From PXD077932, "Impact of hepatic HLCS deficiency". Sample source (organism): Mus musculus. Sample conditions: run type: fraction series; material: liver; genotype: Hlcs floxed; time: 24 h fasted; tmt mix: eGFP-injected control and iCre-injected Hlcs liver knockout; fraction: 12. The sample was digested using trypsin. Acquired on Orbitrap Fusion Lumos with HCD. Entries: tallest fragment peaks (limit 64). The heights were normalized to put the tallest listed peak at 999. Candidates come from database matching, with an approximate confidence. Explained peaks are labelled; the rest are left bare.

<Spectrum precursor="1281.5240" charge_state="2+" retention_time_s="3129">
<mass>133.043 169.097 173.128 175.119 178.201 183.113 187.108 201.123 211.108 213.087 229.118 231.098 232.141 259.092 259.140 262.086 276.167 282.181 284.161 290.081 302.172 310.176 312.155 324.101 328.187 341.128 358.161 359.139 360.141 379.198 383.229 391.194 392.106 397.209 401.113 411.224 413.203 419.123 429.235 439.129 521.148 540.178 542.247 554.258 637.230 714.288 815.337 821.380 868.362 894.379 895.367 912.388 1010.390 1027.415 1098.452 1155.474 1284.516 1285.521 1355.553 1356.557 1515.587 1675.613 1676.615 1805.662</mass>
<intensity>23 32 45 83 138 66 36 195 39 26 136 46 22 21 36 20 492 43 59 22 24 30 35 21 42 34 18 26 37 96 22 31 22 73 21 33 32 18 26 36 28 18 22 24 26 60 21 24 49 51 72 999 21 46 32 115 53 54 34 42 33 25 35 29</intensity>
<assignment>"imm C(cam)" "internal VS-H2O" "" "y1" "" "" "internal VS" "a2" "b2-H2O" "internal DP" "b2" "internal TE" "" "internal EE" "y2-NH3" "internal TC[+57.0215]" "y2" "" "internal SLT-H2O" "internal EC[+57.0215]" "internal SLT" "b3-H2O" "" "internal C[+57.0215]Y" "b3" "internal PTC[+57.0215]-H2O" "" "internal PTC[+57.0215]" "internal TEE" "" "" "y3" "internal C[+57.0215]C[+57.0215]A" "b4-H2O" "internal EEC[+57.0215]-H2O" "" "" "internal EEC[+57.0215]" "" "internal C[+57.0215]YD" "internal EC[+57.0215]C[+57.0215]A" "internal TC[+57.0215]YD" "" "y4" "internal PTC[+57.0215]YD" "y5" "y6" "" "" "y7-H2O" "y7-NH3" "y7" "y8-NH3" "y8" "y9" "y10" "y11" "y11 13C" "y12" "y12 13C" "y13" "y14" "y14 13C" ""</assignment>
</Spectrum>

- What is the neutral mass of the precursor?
  2561.033 Da, from (m/z − 1.00728) × 2.

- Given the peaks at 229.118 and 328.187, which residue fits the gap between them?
  Gap of 99.069 observed, consistent with residue mass 99.068 for valine (V).

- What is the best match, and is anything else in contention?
  * EVVSLTEEC[+57.0215]C[+57.0215]AEGADPTC[+57.0215]YDTR [very strong, 99%]

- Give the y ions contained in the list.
  y1, y2, y3, y4, y5, y6, y7, y8, y9, y10, y11, y12, y13 and y14.

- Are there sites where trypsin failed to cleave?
  No site was missed.

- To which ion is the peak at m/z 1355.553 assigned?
  m/z 1355.553: y12, the last 12 residues (AEGADPTCYDTR), charge 1+.